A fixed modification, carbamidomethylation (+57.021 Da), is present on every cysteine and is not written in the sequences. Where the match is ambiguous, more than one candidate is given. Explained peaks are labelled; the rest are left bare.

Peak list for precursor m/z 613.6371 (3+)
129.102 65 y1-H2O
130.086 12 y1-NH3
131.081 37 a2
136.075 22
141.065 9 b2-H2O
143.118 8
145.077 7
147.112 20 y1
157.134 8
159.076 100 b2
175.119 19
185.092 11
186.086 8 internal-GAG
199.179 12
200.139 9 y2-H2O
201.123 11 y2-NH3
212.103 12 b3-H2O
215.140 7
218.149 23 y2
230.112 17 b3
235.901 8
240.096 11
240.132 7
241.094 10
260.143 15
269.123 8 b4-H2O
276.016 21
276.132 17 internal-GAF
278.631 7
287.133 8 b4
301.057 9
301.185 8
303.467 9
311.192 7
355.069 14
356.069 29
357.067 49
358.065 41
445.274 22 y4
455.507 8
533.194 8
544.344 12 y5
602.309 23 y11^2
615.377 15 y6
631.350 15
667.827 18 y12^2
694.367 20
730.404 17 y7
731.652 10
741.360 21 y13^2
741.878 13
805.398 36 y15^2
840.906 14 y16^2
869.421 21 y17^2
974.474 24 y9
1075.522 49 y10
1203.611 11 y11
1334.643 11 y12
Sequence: TGAGAFMKTDEDAVNLAK (prob. 0.99)
Elemental formula: C78H127N21O28S; Calculated mass: 1837.8880 Da; Share of listed intensity explained: 61%; Bonds covered: 15 of 17; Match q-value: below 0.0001; Protein: Pyrimidine-nucleoside phosphorylase (BATR1942_17740, A0ABM5M2R0); Species: Bacillus atrophaeus; Measured neutral mass: 1837.889 Da; Order not shown by the fragments: D10-E11, N15-L16

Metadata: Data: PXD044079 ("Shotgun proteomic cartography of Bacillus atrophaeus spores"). Derived from Bacillus atrophaeus ATCC 9372. Sample conditions: strain: ATCC 9372; material: spores; extract: SDS-PAGE single band, trypsin digest. Peptides were produced with trypsin as the protease. The peptides were measured on Q Exactive HF.